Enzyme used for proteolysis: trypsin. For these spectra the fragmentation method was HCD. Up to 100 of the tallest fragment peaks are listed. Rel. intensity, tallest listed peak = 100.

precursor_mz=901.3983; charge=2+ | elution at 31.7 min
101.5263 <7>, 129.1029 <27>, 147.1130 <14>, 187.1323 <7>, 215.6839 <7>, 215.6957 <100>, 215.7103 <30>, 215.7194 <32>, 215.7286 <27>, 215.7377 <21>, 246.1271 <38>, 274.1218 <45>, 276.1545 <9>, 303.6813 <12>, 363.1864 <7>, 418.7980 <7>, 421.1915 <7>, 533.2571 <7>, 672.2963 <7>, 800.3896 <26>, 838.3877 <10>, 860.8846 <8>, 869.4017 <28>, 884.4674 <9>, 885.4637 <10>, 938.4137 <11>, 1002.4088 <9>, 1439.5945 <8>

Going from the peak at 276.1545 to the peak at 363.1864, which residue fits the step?
The peaks are 87.0319 apart, matching serine (S) with residue mass 87.0320.

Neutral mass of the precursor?
Multiplying (m/z − 1.00728) by 2 gives a neutral mass of 1800.782 Da.

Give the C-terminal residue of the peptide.
That is lysine (K).

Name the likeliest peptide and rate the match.
C[Carbamidomethyl]LFNHKFEESM[Oxidation]SEK
ID confidence: high, 99%
Could also be: none close

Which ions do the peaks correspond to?
y1-H2O at 129.10, y1 at 147.11, a2 at 246.13, b2 at 274.12, y2 at 276.15, y3 at 363.19, b3 at 421.19, y5-CH4SO at 533.26, b5 at 672.30, b6 at 800.39, prec-CH4SO²⁺ at 869.40, y8-CH4SO at 938.41, y8 at 1002.41, b11 at 1439.59